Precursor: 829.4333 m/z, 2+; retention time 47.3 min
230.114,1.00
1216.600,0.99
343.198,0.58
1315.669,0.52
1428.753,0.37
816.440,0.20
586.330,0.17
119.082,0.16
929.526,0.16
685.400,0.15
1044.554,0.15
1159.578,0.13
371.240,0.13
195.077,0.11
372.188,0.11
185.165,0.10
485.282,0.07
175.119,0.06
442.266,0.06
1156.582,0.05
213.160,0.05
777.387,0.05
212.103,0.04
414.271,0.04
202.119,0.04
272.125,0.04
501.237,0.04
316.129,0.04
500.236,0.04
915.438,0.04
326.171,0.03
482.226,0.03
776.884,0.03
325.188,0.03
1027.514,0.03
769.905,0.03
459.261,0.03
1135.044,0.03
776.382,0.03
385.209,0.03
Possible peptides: {"TQLVGDDLMVTNPVR": "99%"}
PTMs: none | Elemental formula: C70H120N20O24S | Monoisotopic mass: 1656.8505 Da | Intensity explained: 87% | Cleavages seen: 12 of 14 | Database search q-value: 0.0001 | From protein: Enolase (eno, P77972) | Location: 311-325 | Protein's organism: Synechocystis sp. | Observed mass: 1656.852 Da
Ion assignments:
175.12 y1
371.24 y3
485.28 y4
586.33 y5
685.40 y6
816.44 y7
929.53 y8
1044.55 y9
1159.58 y10
1216.60 y11
1315.67 y12
1428.75 y13
230.11 b2
343.20 b3
442.27 b4
769.91 y14-H2O++
212.10 b2-H2O
325.19 b3-H2O
326.17 b3-NH3
202.12 a2
414.27 a4
185.17 internal LV-CO
213.16 internal LV
272.13 internal VGD
385.21 internal LVGD

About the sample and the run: The biological material was derived from Synechocystis sp. PCC 6803 substr. GT-I. Experimental condition: strain: PCC 6803 substrain GT-I; material: cells; medium: BG-11; setting: turbidostat photobioreactor, artificial day-night light regime, 7% CO2. Protein digestion was performed with trypsin. The instrument in this experiment was Q Exactive HF; ions were fragmented by HCD.